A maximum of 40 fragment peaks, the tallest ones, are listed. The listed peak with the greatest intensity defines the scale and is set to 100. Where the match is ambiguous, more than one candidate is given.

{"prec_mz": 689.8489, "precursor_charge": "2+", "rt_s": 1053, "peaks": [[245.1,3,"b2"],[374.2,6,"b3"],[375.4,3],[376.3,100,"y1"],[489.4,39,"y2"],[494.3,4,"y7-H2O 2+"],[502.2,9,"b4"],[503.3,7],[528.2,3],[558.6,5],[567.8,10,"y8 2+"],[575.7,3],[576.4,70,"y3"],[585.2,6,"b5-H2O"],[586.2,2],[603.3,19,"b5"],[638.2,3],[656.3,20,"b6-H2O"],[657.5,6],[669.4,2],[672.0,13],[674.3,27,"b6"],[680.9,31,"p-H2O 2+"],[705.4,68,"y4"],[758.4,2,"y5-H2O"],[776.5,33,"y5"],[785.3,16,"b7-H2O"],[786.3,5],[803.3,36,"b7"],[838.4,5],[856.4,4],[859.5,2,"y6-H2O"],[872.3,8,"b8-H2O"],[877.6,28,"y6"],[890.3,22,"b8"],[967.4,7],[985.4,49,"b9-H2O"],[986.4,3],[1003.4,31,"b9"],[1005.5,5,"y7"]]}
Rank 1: DEEQTAESIK[TMT6plex] (99%)
Modifications: a TMT 6/10/11-plex tag on K10
Molecular formula: C54[13C]4H96N13[15N]O24
Intensity explained: 90%
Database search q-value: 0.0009
Protein's organism: Homo sapiens
Observed mass: 1377.683 Da

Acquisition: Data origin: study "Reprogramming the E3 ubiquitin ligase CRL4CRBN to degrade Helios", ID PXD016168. Source species: Homo sapiens. Digest: trypsin. The spectra come from Orbitrap Fusion Lumos, and fragmentation was by CID. Fragment m/z values are accurate only to about 0.5.